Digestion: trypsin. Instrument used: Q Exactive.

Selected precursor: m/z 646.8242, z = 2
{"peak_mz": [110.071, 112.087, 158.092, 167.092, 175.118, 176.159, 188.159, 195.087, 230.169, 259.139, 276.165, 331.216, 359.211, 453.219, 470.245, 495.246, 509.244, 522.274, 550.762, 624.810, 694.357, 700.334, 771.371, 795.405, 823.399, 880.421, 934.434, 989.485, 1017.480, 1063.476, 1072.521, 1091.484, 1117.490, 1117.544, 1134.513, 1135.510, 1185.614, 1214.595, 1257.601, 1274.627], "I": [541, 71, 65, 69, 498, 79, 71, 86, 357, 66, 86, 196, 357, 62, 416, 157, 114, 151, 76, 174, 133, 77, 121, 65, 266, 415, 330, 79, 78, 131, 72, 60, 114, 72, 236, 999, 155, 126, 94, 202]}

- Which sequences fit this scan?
  [TMT6plex]-EYATEGHTR [high]

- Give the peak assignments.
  {"imm. H": 110.071, "imm. R-NH3": 112.087, "y1-NH3": 158.092, "int. GH-CO": 167.092, "y1": 175.118, "int. GH": 195.087, "whole tag": 230.169, "y2-NH3": 259.139, "y2": 276.165, "a1": 331.216, "b1": 359.211, "y4-NH3": 453.219, "y4": 470.245, "b7 2+": 509.244, "b2": 522.274, "b8-H2O 2+": 550.762, "b4": 694.357, "y6": 700.334, "y7": 771.371, "a5": 795.405, "b5": 823.399, "b6": 880.421, "y8": 934.434, "a7": 989.485, "b7": 1017.480}

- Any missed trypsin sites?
  Count: 0.

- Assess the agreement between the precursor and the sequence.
  With a calculated m/z of 646.8253, the error comes to -1.6 ppm.

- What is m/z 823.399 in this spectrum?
  Peak m/z 823.399 -> b5: the first 5 residues (EYATE), charge 1+.